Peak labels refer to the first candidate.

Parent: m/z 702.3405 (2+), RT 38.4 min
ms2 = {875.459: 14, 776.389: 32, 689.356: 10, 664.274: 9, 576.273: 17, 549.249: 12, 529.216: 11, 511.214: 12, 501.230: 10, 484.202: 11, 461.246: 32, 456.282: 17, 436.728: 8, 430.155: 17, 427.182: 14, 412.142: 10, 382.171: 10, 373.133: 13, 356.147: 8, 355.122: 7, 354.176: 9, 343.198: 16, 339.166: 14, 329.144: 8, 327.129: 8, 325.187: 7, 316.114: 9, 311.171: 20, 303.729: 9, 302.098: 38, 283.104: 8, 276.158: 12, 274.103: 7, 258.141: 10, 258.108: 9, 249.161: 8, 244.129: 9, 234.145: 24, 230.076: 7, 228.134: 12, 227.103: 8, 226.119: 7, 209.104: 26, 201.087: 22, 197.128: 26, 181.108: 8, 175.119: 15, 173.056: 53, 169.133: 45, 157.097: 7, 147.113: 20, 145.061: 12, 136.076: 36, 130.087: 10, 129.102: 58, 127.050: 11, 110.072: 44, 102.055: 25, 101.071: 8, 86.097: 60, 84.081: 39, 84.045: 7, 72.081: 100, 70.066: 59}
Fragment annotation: 175.119 y1+ | 461.246 y4+ | 576.273 y5+ | 689.356 y6+ | 776.389 y7+ | 875.459 y8+ | 173.056 b2+ | 302.098 b3+ | 373.133 b4+ | 430.155 b5+ | 355.122 b4-H2O+ | 412.142 b5-H2O+ | 511.214 b6-H2O+ | 145.061 a2+ | 274.103 a3+ | 228.134 internal AGV | 258.108 internal EAG | 316.114 internal DEA | 343.198 internal GVVS | 72.081 imm(V) | 84.045 imm(E-H2O) | 86.097 imm(L/I) | 102.055 imm(E)
Possible identities:
1) GDEAGVVSLDNATR [0.99]
Share of listed intensity explained: 43%; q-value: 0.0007; Protein match: 3-carboxymuconate cyclase (FTRO_0021720, A0A3F3GY08); Position in protein: 61-74; Taxon: Fructobacillus tropaeoli; Precursor neutral mass: 1402.666 Da

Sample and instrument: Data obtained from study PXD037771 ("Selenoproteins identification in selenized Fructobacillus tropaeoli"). The sample is from Fructobacillus tropaeoli. Sample details: strain: CRL 2034; material: cell-free extract; medium: MRSf; time: 24 h growth; extract: size-exclusion chromatography selenium peak fraction, trypsin digest. Proteolysis: trypsin. Instrument: Q Exactive HF; fragmentation: HCD.